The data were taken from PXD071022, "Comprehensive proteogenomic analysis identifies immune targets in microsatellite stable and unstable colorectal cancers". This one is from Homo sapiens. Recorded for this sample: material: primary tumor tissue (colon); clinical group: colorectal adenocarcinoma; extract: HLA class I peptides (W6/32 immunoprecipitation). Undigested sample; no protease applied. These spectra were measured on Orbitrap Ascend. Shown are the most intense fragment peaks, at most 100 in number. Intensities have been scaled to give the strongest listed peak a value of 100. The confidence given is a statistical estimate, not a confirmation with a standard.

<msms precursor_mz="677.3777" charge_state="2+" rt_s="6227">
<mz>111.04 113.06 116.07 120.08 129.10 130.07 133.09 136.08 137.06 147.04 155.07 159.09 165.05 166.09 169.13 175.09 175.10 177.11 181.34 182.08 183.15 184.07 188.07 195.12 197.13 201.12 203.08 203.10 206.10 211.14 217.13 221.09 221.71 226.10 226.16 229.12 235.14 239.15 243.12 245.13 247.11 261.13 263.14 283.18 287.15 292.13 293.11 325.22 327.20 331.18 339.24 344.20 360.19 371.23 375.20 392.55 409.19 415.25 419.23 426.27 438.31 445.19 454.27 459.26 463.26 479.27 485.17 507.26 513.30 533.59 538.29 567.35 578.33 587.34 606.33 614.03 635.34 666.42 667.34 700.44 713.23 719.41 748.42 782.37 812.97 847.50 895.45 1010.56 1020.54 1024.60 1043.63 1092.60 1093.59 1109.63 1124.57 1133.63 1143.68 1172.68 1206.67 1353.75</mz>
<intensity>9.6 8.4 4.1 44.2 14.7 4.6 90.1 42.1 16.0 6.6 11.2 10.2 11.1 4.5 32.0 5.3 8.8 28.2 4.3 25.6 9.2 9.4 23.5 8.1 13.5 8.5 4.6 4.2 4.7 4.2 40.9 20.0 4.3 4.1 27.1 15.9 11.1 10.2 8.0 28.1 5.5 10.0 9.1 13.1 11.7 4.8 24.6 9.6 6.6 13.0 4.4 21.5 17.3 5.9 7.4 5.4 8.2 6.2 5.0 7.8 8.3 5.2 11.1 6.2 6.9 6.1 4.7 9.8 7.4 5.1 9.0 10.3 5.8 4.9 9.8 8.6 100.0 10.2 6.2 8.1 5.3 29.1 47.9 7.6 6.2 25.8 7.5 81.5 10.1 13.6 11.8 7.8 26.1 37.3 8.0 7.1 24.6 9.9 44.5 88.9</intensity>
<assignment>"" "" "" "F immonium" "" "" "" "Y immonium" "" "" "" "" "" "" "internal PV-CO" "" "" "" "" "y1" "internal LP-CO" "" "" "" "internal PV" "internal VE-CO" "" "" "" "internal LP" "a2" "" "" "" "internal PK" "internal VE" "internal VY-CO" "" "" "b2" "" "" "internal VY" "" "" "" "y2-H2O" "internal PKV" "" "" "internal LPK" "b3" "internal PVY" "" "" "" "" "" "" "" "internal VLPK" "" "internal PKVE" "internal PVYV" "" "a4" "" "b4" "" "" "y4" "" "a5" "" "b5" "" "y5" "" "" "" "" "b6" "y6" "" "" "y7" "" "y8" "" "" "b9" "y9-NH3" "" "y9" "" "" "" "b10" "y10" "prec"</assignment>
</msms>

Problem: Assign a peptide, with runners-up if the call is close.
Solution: FPVYVLPKVEY, 99%